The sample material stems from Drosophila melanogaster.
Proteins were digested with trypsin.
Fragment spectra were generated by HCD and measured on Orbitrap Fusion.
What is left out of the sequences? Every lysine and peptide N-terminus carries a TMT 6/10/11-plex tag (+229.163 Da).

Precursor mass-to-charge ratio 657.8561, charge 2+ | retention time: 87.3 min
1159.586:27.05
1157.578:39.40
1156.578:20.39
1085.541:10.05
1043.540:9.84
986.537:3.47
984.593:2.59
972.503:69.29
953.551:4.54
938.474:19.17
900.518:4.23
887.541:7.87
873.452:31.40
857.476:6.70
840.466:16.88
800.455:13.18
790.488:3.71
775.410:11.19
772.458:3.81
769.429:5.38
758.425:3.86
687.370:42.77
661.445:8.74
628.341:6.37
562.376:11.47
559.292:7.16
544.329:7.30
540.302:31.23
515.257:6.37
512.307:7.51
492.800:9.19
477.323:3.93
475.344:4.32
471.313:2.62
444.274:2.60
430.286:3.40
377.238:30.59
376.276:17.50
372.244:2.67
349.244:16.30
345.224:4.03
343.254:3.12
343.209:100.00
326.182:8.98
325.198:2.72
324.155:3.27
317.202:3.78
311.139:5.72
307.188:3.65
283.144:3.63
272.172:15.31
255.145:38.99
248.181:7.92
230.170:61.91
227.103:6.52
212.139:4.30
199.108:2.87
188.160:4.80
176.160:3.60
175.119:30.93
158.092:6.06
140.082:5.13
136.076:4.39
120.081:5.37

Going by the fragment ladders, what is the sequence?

From precursor m/z 657.8561 and charge 2+, the neutral mass comes to 1313.698 Da.

y ladder, starting at 19.018 for water plus a proton, read from the C-terminus:
y1 175.119: +156.101 = R
y2 272.172: +97.053 = P
y3 343.209: +71.037 = A
y5 515.257: +172.048 = tentatively D + G, order unknown
y6 628.341: +113.084 = L/I
y7 775.410: +147.069 = F
y8 938.474: +163.064 = Y
Last y ion to whole peptide (MH+): 376.23 = F with the terminal +229.16

Series: b; read from: N-terminus; start: a proton (1.007):
b1 377.238: +376.231 = F with the terminal +229.16
b2 540.302: +163.064 = Y
b3 687.370: +147.068 = F
b4 800.455: +113.085 = L/I
b5 857.476: +57.021 = G
b6 972.503: +115.027 = D
b7 1043.540: +71.037 = A
From the end of the b ladder to the whole peptide (MH+, less water): 253.15 = tentatively P + R, order unknown

FYFIGDAPR matches; calculated mass 1313.697 Da. Telling L from I takes more than these masses.

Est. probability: 0.99
Ion assignments: [(120.081, "imm F"), (136.076, "imm Y"), (158.092, "y1-NH3"), (175.119, "y1"), (230.170, "whole tag"), (255.145, "y2-NH3"), (272.172, "y2"), (283.144, "int YF-CO"), (311.139, "int YF"), (325.198, "y3-H2O"), (326.182, "y3-NH3"), (343.209, "y3"), (349.244, "a1"), (377.238, "b1"), (512.307, "a2"), (515.257, "y5"), (540.302, "b2"), (628.341, "y6"), (687.370, "b3"), (772.458, "a4"), (775.410, "y7"), (800.455, "b4"), (857.476, "b5"), (938.474, "y8"), (972.503, "b6"), (1043.540, "b7")]